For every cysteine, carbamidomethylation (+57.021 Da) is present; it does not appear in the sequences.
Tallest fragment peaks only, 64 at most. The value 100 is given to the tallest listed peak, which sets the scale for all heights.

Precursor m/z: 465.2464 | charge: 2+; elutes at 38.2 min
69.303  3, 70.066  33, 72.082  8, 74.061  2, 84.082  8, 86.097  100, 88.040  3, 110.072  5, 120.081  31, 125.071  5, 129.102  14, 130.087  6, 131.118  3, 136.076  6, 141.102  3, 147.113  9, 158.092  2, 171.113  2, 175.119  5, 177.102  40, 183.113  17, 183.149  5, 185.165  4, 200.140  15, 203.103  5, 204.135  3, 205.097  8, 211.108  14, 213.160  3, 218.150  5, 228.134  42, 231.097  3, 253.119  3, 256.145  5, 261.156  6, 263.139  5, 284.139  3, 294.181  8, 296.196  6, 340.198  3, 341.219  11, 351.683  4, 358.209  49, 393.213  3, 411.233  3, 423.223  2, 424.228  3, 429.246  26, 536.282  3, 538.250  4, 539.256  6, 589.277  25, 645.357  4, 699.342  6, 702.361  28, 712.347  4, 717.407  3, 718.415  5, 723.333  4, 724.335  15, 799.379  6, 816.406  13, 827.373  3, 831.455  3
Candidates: {"LNLCAPGGK": "almost certain"}
Modifications: only the fixed ones
Elemental formula: C39H68N12O12S
Calculated mass: 928.4800 Da
Precursor error: -1.9 ppm
Measured neutral mass: 928.478 Da
Order taken from the database: none
Ions assigned:
  70.066 imm(P)
  84.082 imm(K-17)
  86.097 imm(L/I)
  129.102 y1-18
  130.087 y1-17
  147.113 y1
  200.140 a2
  204.135 y2
  211.108 b2-17
  228.134 b2
  261.156 y3
  340.198 y4-18
  341.219 b3
  351.683 y7^2+
  358.209 y4
  429.246 y5
  589.277 y6
  702.361 y7
  799.379 y8-17
  816.406 y8

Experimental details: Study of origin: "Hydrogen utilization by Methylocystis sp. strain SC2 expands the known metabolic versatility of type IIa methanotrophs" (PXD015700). Sample origin: Methylocystis hydrogenophila. Digestion: trypsin. Acquired on Q Exactive.